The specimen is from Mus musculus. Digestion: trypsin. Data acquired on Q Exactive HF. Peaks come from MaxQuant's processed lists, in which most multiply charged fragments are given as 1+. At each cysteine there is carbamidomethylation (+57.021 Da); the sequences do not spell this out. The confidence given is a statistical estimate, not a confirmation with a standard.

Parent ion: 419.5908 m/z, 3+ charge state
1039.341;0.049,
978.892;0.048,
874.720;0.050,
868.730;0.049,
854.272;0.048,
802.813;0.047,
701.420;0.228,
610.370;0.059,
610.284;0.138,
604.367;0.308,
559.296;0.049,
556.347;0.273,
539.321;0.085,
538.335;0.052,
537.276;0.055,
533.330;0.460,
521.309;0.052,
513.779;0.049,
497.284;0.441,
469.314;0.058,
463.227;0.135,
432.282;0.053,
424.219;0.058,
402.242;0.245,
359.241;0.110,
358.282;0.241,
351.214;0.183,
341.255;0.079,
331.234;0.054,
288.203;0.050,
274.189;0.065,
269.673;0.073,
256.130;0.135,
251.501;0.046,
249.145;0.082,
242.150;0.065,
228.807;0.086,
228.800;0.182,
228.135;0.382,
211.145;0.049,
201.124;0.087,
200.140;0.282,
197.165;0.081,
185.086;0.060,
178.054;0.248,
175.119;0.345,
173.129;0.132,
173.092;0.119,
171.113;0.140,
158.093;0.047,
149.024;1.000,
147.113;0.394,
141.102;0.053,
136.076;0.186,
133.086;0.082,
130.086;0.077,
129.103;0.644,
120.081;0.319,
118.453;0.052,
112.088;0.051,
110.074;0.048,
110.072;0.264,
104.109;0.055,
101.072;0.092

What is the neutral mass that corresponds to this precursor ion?
The value is 1255.751 Da, the product of (m/z − 1.00728) and 3.

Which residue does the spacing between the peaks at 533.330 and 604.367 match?
The spacing of 71.037 matches alanine (A), whose residue mass is 71.037.

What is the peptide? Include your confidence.
* KVLQSPATTALK, 0.99

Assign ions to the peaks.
{"y1": 147.113, "y3": 331.234, "y4": 432.282, "y5": 533.330, "y6": 604.367, "y7": 701.420, "y7(2+)": 351.214, "b3": 341.255, "b4": 469.314, "b5": 556.347, "y1-18": 129.103, "y1-17": 130.086, "b2-17": 211.145, "b5-18": 538.335, "b5-17": 539.321, "b5-18(2+)": 269.673, "internal SPA": 256.130, "immonium Q": 101.072}

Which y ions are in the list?
y1, y3, y4, y5, y6 and y7.